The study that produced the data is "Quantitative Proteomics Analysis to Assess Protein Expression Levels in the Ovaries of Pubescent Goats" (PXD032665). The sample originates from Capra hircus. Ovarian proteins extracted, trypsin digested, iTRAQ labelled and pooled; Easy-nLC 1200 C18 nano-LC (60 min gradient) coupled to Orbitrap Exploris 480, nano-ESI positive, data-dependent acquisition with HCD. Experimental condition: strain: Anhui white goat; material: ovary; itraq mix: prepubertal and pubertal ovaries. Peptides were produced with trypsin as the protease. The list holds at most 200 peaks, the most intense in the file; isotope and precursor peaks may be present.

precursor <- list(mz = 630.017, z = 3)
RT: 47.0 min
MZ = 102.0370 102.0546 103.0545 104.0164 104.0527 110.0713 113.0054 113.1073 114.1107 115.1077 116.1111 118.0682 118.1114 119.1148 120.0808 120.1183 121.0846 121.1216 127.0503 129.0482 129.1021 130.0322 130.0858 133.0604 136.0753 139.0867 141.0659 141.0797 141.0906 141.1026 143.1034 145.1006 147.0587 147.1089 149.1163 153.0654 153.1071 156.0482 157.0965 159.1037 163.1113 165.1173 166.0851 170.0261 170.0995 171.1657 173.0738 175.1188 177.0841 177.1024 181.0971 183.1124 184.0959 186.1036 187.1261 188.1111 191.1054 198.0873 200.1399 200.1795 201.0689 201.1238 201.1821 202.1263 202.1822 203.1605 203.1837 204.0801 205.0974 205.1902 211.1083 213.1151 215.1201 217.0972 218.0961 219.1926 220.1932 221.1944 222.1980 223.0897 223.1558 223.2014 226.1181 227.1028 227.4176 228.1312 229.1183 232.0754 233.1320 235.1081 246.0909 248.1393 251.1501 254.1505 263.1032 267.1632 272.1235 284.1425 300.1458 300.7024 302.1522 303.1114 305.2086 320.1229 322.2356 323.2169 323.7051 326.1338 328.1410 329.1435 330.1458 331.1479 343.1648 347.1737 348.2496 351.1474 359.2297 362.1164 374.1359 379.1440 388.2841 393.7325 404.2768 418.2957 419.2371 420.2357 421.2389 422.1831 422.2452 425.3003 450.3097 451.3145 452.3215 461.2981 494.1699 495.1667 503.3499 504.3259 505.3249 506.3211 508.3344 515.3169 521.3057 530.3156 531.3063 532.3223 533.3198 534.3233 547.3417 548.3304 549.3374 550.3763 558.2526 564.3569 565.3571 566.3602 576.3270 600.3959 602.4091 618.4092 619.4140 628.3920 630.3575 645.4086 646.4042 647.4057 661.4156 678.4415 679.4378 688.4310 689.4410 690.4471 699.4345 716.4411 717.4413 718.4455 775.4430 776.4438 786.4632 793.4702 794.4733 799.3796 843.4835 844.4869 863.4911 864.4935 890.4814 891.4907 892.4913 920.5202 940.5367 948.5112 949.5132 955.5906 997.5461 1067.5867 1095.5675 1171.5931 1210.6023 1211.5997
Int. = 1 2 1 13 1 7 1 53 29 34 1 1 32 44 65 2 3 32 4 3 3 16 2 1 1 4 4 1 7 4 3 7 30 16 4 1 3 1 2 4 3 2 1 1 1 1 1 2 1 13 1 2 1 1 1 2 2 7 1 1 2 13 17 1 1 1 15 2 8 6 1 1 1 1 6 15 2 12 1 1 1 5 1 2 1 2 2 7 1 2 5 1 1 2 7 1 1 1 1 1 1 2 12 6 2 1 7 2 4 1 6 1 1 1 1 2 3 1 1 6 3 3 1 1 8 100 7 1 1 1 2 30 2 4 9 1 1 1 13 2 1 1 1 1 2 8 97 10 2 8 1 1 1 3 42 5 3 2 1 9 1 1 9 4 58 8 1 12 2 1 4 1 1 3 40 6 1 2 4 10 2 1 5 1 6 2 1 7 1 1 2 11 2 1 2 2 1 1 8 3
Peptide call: [+304.2054]-DIIAC[+71.0371]GFDINK[+304.2054], probability 90%
PTMs: an iTRAQ 8-plex tag on the N-terminus, propionamide on C5 and an iTRAQ 8-plex tag on K11
Calculated mass: 1887.0385 Da
Intensity explained: 64%
Backbone bonds with an ion: 10 of 10
Observed mass: 1887.029 Da
Peaks accounted for:
- tag reporter, 113.1073
- tag reporter, 114.1107
- tag reporter, 115.1077
- tag reporter, 116.1111
- tag reporter, 118.1114
- tag reporter, 119.1148
- tag reporter, 120.1183
- tag reporter, 121.1216
- GF-CO internal, 177.1024
- IN-CO internal, 200.1399
- DI-CO internal, 201.1238
- DI-CO internal M+1, 202.1263
- C[+71.0371]G-CO internal, 204.0801
- GF internal, 205.0974
- AC[+71.0371]-CO internal, 218.0961
- IN internal, 228.1312
- DI internal, 229.1183
- C[+71.0371]G internal, 232.0754
- FD-CO internal, 235.1081
- AC[+71.0371] internal, 246.0909
- FD internal, 263.1032
- AC[+71.0371]G internal, 303.1114
- tag ion, 305.2086
- GFD internal, 320.1229
- C[+71.0371]GF internal, 379.1440
- b1, 420.2357
- b1 M+1, 421.2389
- b1 M+2, 422.2452
- y1, 451.3145
- y1 M+1, 452.3215
- C[+71.0371]GFD internal, 494.1699
- a2, 505.3249
- b2-H2O, 515.3169
- b2, 533.3198
- b2 M+1, 534.3233
- y2-NH3, 548.3304
- y2-NH3 M+1, 549.3374
- y2, 565.3571
- y2 M+1, 566.3602
- a3, 618.4092
- a3 M+1, 619.4140
- b3-H2O, 628.3920
- b3, 646.4042
- b3 M+1, 647.4057
- y3-NH3, 661.4156
- y3, 678.4415
- b4-H2O, 699.4345
- b4, 717.4413
- b4 M+1, 718.4455
- y4-NH3, 776.4438
- y4, 793.4702
- y4 M+1, 794.4733
- a5, 863.4911
- a5 M+1, 864.4935
- b5, 891.4907
- b5 M+1, 892.4913
- y5, 940.5367
- b6, 948.5112
- b6 M+1, 949.5132
- y6, 997.5461
- a7, 1067.5867
- b7, 1095.5675
- y7, 1171.5931
- b8, 1210.6023
- b8 M+1, 1211.5997